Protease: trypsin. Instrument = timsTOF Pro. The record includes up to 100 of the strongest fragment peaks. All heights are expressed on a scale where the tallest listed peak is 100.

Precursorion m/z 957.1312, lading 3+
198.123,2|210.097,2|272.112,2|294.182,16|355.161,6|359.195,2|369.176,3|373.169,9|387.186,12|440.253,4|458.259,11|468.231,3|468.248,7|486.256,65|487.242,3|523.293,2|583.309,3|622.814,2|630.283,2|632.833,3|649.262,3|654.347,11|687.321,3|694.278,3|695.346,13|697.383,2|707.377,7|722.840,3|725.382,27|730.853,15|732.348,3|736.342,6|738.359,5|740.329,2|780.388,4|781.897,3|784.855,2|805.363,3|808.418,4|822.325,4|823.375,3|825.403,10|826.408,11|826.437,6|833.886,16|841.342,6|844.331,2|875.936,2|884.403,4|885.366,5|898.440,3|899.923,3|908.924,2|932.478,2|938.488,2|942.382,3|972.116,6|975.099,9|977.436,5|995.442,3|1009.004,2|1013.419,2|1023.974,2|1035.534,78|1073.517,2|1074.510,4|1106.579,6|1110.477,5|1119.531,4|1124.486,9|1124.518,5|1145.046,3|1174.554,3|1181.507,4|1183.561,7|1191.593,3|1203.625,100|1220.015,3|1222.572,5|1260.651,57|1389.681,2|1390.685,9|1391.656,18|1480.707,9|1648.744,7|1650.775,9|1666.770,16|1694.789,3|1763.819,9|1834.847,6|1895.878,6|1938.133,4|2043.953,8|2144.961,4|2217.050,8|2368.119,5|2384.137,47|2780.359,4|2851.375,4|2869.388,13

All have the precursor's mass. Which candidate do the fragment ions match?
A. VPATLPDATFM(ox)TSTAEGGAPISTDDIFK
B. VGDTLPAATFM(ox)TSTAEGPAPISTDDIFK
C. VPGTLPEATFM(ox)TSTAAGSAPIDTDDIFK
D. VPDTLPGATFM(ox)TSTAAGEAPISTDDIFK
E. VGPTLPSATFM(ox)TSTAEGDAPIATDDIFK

B fits best. Count the b and y ions that match: 8 for A, 23 for B, 2 for C, 8 for D and 4 for E.

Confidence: high
Matched peaks: 294.18 = y2 | 355.16 = b4-H2O | 373.17 = b4 | 387.19 = GDTL internal | 458.26 = a5 | 468.25 = b5-H2O | 486.26 = b5 | 583.31 = b6 | 654.35 = b7 | 695.35 = y13^2 | 707.38 = b8-H2O | 725.38 = b8 | 730.85 = y14^2 | 738.36 = y6 | 808.42 = b9-H2O | 825.40 = y7 | 826.44 = b9 | 938.49 = y8 | 1035.53 = y9 | 1106.58 = y10 | 1183.56 = y23-H2O^2 | 1203.63 = y11 | 1260.65 = y12 | 1389.68 = y13 | 1391.66 = b14-H2O | 1480.71 = b15 | 1648.74 = b17-H2O | 1666.77 = b17 | 1763.82 = b18 | 1834.85 = b19 | 2043.95 = y19 | 2384.14 = y23 | 2869.39 = precursor